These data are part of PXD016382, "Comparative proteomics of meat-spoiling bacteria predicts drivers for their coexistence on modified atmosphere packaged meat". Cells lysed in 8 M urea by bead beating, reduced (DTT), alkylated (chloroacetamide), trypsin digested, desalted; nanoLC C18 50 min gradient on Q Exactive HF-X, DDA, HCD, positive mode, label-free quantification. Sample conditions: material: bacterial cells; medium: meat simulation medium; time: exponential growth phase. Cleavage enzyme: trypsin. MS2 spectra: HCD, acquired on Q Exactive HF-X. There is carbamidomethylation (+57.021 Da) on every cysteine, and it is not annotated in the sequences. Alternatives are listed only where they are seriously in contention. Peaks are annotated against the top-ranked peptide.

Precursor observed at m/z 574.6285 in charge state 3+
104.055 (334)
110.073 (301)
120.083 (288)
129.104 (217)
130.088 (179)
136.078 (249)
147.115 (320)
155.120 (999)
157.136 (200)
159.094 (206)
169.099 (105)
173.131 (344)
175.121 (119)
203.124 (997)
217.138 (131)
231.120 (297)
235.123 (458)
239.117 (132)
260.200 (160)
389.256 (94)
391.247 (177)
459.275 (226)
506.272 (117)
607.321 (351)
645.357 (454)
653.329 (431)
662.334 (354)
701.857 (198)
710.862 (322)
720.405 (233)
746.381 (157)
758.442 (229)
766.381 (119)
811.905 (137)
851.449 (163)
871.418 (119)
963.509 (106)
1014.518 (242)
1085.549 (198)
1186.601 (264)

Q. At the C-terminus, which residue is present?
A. It is lysine (K).

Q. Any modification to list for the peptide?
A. Negative.

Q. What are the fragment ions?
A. imm(M) 104.055 | imm(H) 110.073 | y1-H2O 129.104 | y1-NH3 130.088 | imm(Y) 136.078 | y1 147.115 | int AP 169.099 | a2 203.124 | b2 231.120 | int PH 235.123 | int HT 239.117 | y2 260.200 | y3 391.247 | y4 506.272 | y5 607.321 | y11-H2O²⁺ 653.329 | y11²⁺ 662.334 | y12-H2O²⁺ 701.857 | y12²⁺ 710.862 | y6 720.405 | y13²⁺ 746.381 | y14²⁺ 811.905 | y7 851.449 | b8 871.418 | y8 1014.518 | y9 1085.549 | y10 1186.601

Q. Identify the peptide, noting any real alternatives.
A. VMAPHTAYMITDMLK
Probability: 0.99
Not ruled out: n/a

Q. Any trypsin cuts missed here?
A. It has none.

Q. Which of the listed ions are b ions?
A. b2 and b8.